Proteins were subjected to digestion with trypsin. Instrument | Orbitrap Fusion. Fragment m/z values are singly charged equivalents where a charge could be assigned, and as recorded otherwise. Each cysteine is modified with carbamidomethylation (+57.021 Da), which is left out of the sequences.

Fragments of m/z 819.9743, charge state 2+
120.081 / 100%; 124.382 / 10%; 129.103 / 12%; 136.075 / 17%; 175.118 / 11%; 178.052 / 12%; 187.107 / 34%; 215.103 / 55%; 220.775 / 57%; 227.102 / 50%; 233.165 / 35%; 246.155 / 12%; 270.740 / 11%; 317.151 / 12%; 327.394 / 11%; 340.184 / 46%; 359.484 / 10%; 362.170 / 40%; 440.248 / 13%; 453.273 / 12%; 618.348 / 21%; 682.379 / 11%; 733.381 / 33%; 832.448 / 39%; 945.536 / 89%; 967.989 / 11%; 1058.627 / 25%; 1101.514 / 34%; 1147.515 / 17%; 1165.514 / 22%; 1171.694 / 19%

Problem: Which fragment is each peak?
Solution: y1+ (175.118), y2+ (246.155), internal PEL (340.184), y6+ (618.348), y7+ (733.381), y8+ (832.448), y9+ (945.536), y10+ (1058.627), y11+ (1171.694)

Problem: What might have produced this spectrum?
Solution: LGAPELILVDLTSAAR
P(correct): 99%
Other contenders: n/a

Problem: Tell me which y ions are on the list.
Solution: y1, y2, y6, y7, y8, y9, y10 and y11.